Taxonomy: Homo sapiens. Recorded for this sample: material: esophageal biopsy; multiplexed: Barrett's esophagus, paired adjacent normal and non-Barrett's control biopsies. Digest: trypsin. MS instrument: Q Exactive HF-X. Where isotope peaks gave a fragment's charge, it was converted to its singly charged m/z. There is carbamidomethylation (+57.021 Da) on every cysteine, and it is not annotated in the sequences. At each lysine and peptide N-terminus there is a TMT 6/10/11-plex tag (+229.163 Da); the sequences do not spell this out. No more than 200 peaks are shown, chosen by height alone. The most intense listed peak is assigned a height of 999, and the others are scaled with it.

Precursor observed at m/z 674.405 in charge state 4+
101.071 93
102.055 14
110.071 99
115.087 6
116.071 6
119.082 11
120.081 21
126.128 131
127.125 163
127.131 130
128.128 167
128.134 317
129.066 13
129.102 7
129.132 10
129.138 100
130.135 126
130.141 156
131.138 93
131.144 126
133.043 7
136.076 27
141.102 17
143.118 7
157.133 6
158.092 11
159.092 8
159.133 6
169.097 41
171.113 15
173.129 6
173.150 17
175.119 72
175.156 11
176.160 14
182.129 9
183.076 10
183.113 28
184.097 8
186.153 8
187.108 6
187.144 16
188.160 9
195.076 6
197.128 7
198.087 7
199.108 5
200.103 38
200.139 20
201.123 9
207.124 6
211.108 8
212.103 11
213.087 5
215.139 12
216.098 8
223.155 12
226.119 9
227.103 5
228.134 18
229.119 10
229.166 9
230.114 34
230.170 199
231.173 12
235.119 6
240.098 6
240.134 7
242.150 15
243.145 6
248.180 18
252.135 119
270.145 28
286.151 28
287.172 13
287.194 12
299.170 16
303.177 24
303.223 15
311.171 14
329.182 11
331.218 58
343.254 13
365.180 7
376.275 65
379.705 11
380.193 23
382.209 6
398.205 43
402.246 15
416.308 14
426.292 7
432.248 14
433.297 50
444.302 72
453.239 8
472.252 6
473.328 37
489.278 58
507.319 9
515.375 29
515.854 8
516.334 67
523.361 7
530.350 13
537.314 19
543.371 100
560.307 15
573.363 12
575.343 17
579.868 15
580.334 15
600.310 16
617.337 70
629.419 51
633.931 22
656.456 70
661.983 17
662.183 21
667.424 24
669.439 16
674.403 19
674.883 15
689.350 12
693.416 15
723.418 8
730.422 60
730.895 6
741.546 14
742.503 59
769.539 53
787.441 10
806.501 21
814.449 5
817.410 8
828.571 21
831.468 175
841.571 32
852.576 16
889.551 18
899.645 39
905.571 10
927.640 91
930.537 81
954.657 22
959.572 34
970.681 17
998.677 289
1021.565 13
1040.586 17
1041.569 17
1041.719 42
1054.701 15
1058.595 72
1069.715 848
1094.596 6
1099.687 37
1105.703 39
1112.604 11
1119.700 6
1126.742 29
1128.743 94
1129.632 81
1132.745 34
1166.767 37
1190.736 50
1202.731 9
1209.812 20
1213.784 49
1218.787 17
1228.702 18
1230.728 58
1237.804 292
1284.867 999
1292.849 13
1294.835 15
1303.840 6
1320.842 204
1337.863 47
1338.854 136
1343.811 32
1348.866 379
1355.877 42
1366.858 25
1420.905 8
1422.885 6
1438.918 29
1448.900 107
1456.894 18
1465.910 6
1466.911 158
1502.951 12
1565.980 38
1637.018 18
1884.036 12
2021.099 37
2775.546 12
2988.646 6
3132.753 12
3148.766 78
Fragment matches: y1 175.119 | y2 303.177 | y3 402.246 | y4 489.278 | y5 617.337 | y6 730.422 | y7 831.468 | y8 930.537 | y9 1058.595 | y10 1129.632 | y11 1228.702 | b1 343.254 | b4 828.571 | b5 927.640 | b6 998.677 | b7 1069.715 | b8 1166.767 | b9 1237.804 | b10 1338.854 | b11 1466.911 | b12 1565.980 | b13 1637.018 | y1-NH3 158.092 | y2-NH3 286.151 | y4-NH3 472.252 | y5-NH3 600.310 | y7-NH3 814.449 | y9-H2O 1040.586 | y9-NH3 1041.569 | y10-NH3 1112.604 | b10-H2O 1320.842 | b11-H2O 1448.900 | a5 899.645 | a6 970.681 | a7 1041.719 | a9 1209.812 | a11 1438.918 | parent^4 674.403 | internal-AG 129.066 | internal-AP-CO 141.102 | internal-VA-CO 143.118 | internal-AP 169.097 | internal-VA 171.113 | internal-VT-CO 173.129 | internal-VT-H2O 183.113 | internal-SV 187.108 | internal-TL-CO 187.144 | internal-TL-H2O 197.128 | internal-QS-H2O 198.087 | internal-AQ 200.103 | internal-QV-CO 200.139 | internal-VT 201.123 | internal-TQ-H2O 212.103 | internal-TL 215.139 | internal-QS 216.098 | internal-QV 228.134 | internal-TQ 230.114 | internal-AAP 240.134 | internal-LQ 242.150 | internal-PAT-H2O 252.135 | internal-PAT 270.145 | internal-QVA 299.170 | internal-AAPA 311.171 | internal-TQV 329.182 | internal-PATQ 398.205 | imm Q 101.071 | tag ion 230.170 | reporter ion 126.128 | reporter ion 127.125 | reporter ion 127.131 | reporter ion 128.128 | reporter ion 128.134 | reporter ion 129.132 | reporter ion 129.138 | reporter ion 130.135 | reporter ion 130.141 | reporter ion 131.138 | reporter ion 131.144 | tag ion isotope 231.173
Best hit: LKAGVAAPATQVAQVTLQSVQR, confident, 99%
Modified residues: only the fixed ones; Monoisotopic mass: 2693.5958 Da; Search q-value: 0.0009; From protein: Plectin (PLEC, Q15149); Organism: Homo sapiens; Measured neutral mass: 2693.591 Da; Residues whose order the peaks leave open: K2-G4